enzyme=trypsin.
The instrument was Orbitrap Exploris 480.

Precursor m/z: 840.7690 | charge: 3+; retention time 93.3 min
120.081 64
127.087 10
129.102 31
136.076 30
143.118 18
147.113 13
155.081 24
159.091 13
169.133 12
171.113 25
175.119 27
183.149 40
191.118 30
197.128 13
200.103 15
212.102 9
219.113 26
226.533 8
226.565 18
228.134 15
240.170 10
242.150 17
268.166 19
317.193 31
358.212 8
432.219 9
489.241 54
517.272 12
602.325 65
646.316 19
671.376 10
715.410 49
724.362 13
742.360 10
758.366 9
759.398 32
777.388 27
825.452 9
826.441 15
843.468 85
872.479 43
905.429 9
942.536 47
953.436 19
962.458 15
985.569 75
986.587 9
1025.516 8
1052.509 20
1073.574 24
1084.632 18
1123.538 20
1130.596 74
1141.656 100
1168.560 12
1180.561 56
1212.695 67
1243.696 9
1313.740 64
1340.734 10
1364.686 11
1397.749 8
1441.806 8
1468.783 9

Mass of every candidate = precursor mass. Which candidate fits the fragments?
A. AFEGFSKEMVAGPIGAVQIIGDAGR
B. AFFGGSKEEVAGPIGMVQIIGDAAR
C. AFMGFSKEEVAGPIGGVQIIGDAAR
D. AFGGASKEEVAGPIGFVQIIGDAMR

B
How many b and y ions does each candidate match? 2 for A, 20 for B, 10 for C and 2 for D.

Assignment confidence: 99%
Fragment assignments:
y1: 175.119
y3: 317.193
y4: 432.219
y5: 489.241
y6: 602.325
y7: 715.410
y7^2: 358.212
y8: 843.468
y9: 942.536
y10: 1073.574
y11: 1130.596
y13: 1340.734
y14: 1397.749
y15: 1468.783
b2: 219.113
b9: 953.436
b10: 1052.509
b11: 1123.538
b12: 1180.561
b15^2: 724.362
y8-H2O: 825.452
y8-NH3: 826.441
a2: 191.118
internal-GP-CO: 127.087
internal-VA-CO: 143.118
internal-GP: 155.081
internal-VA: 171.113
internal-VQ: 228.134
internal-QI: 242.150
internal-GPI: 268.166
F immonium: 120.081